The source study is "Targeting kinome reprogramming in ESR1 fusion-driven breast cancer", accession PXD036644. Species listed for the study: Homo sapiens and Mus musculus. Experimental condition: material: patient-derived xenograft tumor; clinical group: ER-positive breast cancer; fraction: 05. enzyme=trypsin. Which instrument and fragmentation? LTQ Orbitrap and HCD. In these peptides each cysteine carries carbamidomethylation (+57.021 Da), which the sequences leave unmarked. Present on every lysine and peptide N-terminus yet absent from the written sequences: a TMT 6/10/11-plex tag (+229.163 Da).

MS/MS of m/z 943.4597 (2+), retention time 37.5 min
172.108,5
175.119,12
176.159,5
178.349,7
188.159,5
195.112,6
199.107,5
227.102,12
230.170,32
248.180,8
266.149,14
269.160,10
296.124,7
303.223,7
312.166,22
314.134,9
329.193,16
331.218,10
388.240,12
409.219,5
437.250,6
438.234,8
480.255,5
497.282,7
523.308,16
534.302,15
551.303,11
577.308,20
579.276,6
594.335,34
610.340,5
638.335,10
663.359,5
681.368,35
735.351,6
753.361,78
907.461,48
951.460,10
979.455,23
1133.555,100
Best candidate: TGYSDPEPESPPAPGR
How sure: 99%
Elemental formula: C79[13C]4H125N20[15N]O29
Mass error: -0.4 ppm
Intensity explained: 89%
Cleavages seen: 11 of 15
From protein: Lipase maturation factor 1 (LMF1, Q96S06)
Protein positions: 20-35
Order not fixed by the main ion series: P6-E7, P8-E9, P12-A13, P14-G15
Explained peaks: [(175.119, "y1"), (329.193, "y3"), (497.282, "y5"), (594.335, "y6"), (681.368, "y7"), (907.461, "y9"), (1133.555, "y11"), (331.218, "b1"), (388.240, "b2"), (551.303, "b3"), (638.335, "b4"), (753.361, "b5"), (979.455, "b7"), (312.166, "y3-NH3"), (480.255, "y5-NH3"), (577.308, "y6-NH3"), (663.359, "y7-H2O"), (735.351, "b5-H2O"), (303.223, "a1"), (523.308, "a3"), (610.340, "a4"), (951.460, "a7"), (195.112, "int PP"), (199.107, "int PE-CO"), (227.102, "int PE"), (266.149, "int PPA"), (296.124, "int PES-H2O"), (314.134, "int PES"), (579.276, "int PESPPA"), (230.170, "cleaved tag")]